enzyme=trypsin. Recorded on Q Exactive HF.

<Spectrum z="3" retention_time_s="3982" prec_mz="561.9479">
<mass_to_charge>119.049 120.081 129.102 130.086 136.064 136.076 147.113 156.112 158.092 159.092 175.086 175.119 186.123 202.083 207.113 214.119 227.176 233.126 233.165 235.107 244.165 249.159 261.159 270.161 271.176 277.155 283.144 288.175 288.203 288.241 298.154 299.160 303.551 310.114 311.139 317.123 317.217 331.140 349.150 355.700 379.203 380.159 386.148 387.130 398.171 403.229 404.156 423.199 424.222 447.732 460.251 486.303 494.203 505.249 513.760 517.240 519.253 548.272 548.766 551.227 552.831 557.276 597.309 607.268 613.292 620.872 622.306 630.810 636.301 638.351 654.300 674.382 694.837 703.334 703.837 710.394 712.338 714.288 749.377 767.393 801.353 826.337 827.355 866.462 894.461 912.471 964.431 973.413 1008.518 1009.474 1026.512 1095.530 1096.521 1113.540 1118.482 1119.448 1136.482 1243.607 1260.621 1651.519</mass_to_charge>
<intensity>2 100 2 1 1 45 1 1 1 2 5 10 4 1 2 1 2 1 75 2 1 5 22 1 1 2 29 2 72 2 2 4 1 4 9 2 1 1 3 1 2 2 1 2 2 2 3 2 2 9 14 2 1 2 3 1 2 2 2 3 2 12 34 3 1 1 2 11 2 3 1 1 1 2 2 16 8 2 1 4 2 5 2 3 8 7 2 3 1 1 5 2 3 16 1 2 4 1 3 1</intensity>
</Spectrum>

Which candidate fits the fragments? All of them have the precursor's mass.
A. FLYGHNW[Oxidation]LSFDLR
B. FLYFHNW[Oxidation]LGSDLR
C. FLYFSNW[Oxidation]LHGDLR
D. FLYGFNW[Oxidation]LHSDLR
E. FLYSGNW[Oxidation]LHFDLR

C, sequence FLYFSNW[Oxidation]LHGDLR. Matching b and y ions: 8 for A, 10 for B, 18 for C, 8 for D and 8 for E.

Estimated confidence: highly likely, 90%
Peak labels: 120.081 = imm F; 233.165 = a2; 288.203 = y2; 136.076 = imm Y; 597.309 = y5; 283.144 = internal YF-CO; 261.159 = b2; 710.394 = y6; 1113.540 = y9; 460.251 = y4; 557.276 = y9(2+); 630.810 = y10(2+); 175.119 = y1; 447.732 = y7-H2O(2+); 311.139 = internal YF; 712.338 = y11(2+); 894.461 = y7-H2O; 912.471 = y7; 249.159 = internal LY-CO; 1026.512 = y8; 310.114 = internal HGD; 299.160 = y5(2+); 404.156 = internal SNW[Oxidation]; 1096.521 = y9-NH3; 1260.621 = y10; 551.227 = internal FSNW[Oxidation]; 513.760 = y8(2+); 349.150 = internal FSN; 159.092 = imm W; 277.155 = internal LY; 548.272 = y9-H2O(2+); 380.159 = internal YFS-H2O; 317.123 = internal NW[Oxidation]; 207.113 = internal FS-CO; 548.766 = y9-NH3(2+); 703.837 = y11-H2O(2+) iso1; 1095.530 = y9-H2O; 424.222 = b3; 403.229 = y3; 235.107 = internal FS; 505.249 = y8-NH3(2+); 703.334 = y11-H2O(2+); 398.171 = internal YFS; 423.199 = internal LHGD; 202.083 = internal SN; 1009.474 = y8-NH3; 517.240 = internal SNW[Oxidation]L; 355.700 = y6(2+); 271.176 = y2-NH3; 158.092 = y1-NH3; 386.148 = internal SNW[Oxidation]-H2O; 331.140 = internal FSN-H2O